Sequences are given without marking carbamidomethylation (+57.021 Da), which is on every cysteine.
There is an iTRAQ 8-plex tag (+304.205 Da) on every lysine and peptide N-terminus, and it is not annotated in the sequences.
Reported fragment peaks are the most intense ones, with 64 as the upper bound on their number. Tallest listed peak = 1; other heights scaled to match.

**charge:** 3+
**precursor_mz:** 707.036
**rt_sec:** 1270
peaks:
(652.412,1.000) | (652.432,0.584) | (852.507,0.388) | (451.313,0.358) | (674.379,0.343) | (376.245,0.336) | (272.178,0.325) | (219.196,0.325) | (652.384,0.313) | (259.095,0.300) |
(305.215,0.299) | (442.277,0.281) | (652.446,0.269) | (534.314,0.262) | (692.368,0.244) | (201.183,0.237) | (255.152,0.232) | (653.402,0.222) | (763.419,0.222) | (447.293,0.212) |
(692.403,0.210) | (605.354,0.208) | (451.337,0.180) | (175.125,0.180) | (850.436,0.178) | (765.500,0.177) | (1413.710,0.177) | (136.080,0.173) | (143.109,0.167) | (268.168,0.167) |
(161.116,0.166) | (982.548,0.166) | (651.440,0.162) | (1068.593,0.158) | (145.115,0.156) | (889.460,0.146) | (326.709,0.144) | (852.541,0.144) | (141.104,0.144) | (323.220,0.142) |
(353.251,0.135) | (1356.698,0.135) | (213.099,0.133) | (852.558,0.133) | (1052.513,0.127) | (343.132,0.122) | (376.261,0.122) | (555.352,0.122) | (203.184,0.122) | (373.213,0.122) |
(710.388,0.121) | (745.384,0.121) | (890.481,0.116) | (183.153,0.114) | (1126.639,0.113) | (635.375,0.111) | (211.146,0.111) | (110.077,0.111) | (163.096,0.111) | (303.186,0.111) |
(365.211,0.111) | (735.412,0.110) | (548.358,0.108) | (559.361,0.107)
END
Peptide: AASASASGSGSESLPLGLPR 0.99
Modified residues: only the fixed ones; Monoisotopic mass: 2118.1224 Da; Intensity explained: 32%; Backbone bonds with an ion: 12 of 19; Source protein: 60S ribosomal protein L2, mitochondrial (Ahy_A04g017099, A0A445D9Z7); Position in protein: 142-161; Measured neutral mass: 2118.086 Da; Stretches of unproven order: S5-A6, G8-G10, S11-E12, G17-R20
Matched peaks:
652.412 y6
674.379 b5-H2O
376.245 b1
442.277 y4
534.314 b3
763.419 b6
447.293 b2
605.354 b4
850.436 b7
765.500 y7
1068.593 y10
889.460 b8-H2O
326.709 y6(2+)
852.541 y8
1356.698 y14
555.352 y5
635.375 y6-NH3

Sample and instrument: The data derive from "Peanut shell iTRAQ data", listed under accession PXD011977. The biological material was derived from Arachis hypogaea. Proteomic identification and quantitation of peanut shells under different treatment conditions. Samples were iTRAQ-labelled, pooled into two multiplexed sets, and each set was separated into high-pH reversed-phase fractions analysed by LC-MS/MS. Sample conditions: run type: fraction series; material: shell; extract: high-pH reversed-phase peptide fraction; itraq channels: mixed treatment conditions. Digestion of the proteins employed trypsin. Instrument | TripleTOF 5600.